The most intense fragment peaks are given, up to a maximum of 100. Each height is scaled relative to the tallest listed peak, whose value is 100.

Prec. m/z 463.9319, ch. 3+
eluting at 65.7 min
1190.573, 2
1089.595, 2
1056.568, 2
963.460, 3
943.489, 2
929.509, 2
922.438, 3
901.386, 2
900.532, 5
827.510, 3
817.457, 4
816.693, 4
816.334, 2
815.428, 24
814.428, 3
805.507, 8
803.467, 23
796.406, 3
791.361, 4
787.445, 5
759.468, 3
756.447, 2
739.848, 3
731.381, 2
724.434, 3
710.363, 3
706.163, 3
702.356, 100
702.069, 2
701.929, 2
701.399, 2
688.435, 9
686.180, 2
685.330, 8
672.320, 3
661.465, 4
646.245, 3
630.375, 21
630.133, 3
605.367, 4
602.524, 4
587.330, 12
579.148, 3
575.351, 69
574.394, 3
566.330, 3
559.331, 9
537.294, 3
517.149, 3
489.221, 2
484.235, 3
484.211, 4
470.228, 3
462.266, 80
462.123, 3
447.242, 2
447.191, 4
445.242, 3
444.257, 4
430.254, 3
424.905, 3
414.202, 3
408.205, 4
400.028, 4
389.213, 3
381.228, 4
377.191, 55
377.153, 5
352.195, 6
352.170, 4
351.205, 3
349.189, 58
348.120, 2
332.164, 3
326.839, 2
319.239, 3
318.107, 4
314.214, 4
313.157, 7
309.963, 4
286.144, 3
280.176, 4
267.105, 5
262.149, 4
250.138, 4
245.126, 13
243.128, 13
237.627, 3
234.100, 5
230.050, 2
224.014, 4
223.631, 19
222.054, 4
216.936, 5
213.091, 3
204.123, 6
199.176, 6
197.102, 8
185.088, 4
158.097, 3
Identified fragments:
- y2 +SR, 262.15
- y3 +S, 349.19
- y4 +L, 462.27
- y5 +L, 575.35
- y6 +I, 688.44
- y7 +D, 803.47
- b3 +RGY, 377.19
- b4++ +P, 237.63
- b5 +I, 587.33
- b6 +D, 702.36
- b7 +I, 815.43
- y2-NH3, 245.13
- y4-H2O, 444.26
- y4-NH3, 445.24
- b2-NH3, 197.10
- b6-NH3, 685.33
- a5, 559.33
- a7, 787.45
Peptide: RGYPIDILLSSR [0.99]
Modified residues: none; Molecular formula: C62H104N18O18; Precursor mass error: -2.7 ppm; Cleavages seen: 8 of 11; From protein: Flavin-containing monooxygenase 5 (Fmo5, Q8K4C0); Position in protein: 228-239; Species: Rattus norvegicus; Observed mass: 1388.774 Da; Order not fixed by the main ion series: R1-Y3, S11-R12

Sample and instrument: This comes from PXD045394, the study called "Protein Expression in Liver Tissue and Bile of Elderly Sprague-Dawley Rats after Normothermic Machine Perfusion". organism=Rattus norvegicus. Conditions of this sample: strain: Sprague-Dawley; material: liver tissue. The proteins had been digested by trypsin. Recorded on impact II.